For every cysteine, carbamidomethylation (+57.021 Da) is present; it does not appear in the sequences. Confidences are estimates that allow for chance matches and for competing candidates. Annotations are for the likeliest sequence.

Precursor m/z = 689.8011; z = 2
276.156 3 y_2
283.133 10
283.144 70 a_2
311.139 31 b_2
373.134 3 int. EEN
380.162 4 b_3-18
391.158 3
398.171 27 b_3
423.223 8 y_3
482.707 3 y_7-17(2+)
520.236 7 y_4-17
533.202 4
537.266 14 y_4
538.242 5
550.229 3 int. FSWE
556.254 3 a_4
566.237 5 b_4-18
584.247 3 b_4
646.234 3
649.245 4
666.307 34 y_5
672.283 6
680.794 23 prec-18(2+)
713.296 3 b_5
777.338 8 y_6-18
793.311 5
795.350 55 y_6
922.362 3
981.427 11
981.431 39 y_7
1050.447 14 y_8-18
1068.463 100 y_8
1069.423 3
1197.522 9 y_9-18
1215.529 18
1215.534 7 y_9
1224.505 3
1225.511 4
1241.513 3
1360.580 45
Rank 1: YFSWEENFEK
Confidence in the match: near certain
Monoisotopic mass: 1377.5877 Da
Explained intensity: 79%
Backbone bonds with an ion: 8 of 9
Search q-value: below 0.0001
Protein match: ATP-dependent bile acid permease (YBT1, P32386)
Species: Saccharomyces cerevisiae
Order taken from the database: E9-K10

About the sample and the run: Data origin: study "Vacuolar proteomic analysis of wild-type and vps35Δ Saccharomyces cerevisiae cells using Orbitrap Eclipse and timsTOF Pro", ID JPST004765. The analysed material came from Saccharomyces cerevisiae. Conditions of this sample: strain: BY4741; material: isolated vacuoles; genotype: wild type; time: stationary phase. The protease here was trypsin.